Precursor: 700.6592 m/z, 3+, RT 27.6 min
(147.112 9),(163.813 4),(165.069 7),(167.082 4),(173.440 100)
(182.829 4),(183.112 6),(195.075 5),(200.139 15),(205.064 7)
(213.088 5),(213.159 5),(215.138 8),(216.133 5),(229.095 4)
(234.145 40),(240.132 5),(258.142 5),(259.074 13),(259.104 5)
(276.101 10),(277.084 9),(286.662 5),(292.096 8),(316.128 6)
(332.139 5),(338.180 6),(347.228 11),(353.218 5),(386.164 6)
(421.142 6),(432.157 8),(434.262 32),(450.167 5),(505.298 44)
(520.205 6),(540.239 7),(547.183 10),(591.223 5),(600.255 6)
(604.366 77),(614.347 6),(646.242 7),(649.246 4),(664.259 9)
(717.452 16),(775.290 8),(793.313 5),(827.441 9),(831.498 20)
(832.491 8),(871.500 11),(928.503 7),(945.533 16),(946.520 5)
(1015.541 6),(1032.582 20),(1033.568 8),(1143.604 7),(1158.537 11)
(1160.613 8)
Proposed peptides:
#1 GSM[Oxidation]GTDVEM[Oxidation]QSNNIVASISK, confident, 99%
Modified residues: oxidation on M3 and oxidation on M9
Calculated mass: 2098.9511 Da
Share of listed intensity explained: 62%
Bonds covered: 15 of 19
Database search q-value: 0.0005
Taxon: Clostridioides difficile
Measured neutral mass: 2098.956 Da
Order not fixed by the main ion series: G1-M3, G4-T5, D6-V7
Assignments:
147.112 y1
234.145 y2
347.228 y3
434.262 y4
505.298 y5
604.366 y6
717.452 y7
831.498 y8
945.533 y9
1032.582 y10
1160.613 y11
292.096 b3
450.167 b5
664.259 b7
793.313 b8
216.133 y2-H2O
928.503 y9-NH3
1015.541 y10-NH3
1143.604 y11-NH3
386.164 b5-CH4SO
432.157 b5-H2O
547.183 b6-H2O
646.242 b7-H2O
775.290 b8-H2O
205.064 internal-M[Oxidation]G
213.159 internal-IV
229.095 internal-NN
240.132 internal-VAS-H2O
258.142 internal-VAS
259.074 internal-EM[Oxidation]-H2O
276.101 internal-M[Oxidation]Q
277.084 internal-EM[Oxidation]
421.142 internal-M[Oxidation]GTD

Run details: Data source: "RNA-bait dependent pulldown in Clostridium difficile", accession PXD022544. Organism: Clostridioides difficile 630. Conditions of this sample: strain: 630; material: cell lysate; extract: RNA-bait pull-down eluate (streptavidin beads). Proteins were proteolysed with trypsin. MS/MS on Orbitrap Fusion, fragmentation by HCD.